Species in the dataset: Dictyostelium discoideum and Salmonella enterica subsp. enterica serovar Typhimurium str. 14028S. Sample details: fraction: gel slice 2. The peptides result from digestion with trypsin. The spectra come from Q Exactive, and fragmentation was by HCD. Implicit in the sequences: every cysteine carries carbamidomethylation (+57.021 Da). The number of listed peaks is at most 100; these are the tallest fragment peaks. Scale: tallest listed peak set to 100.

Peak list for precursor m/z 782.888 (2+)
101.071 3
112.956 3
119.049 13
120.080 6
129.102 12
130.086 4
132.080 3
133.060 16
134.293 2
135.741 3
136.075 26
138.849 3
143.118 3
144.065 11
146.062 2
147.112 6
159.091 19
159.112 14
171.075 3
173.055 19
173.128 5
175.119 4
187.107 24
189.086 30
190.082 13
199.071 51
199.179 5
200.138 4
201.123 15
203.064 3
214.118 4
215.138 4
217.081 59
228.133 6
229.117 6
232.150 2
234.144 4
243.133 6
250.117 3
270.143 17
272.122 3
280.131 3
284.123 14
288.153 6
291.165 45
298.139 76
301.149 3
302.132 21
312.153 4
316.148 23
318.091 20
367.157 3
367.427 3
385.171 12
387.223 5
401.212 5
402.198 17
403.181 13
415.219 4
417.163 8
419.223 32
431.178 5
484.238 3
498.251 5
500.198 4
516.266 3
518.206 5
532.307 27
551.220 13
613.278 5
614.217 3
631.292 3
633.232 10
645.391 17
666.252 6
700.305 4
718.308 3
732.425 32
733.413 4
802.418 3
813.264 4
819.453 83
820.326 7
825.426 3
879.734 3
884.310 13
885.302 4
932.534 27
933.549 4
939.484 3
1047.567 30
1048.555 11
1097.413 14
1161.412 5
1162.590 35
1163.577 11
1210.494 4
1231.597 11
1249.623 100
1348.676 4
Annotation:
m/z 147.11: y1+
m/z 234.14: y2+
m/z 291.17: y3+
m/z 419.22: y4+
m/z 532.31: y5+
m/z 645.39: y6+
m/z 732.43: y7+
m/z 819.45: y8+
m/z 932.53: y9+
m/z 1047.57: y10+
m/z 1162.59: y11+
m/z 1249.62: y12+
m/z 217.08: b2+
m/z 316.15: b3+
m/z 403.18: b4+
m/z 518.21: b5+
m/z 633.23: b6+
m/z 129.10: y1-H2O+
m/z 130.09: y1-NH3+
m/z 401.21: y4-H2O+
m/z 402.20: y4-NH3+
m/z 199.07: b2-H2O+
m/z 298.14: b3-H2O+
m/z 385.17: b4-H2O+
m/z 500.20: b5-H2O+
m/z 189.09: a2+
m/z 288.15: a3+
m/z 159.11: int VS-CO
m/z 173.13: int TV-CO
m/z 187.11: int VS
m/z 201.12: int TV
m/z 203.06: int SD
m/z 229.12: int DL
m/z 284.12: int VSD-H2O
m/z 302.13: int VSD
m/z 318.09: int SDD
m/z 431.18: int SDDL
m/z 101.07: immonium Q
Proposed sequence: DTVSDDLSSLLQGSK (confidence 0.99)
Modifications: none; Theoretical neutral mass: 1563.7628 Da; Protein match: Myosin-I heavy chain (myoI, Q9U1M8); Residues: 514-528; Observed mass: 1563.761 Da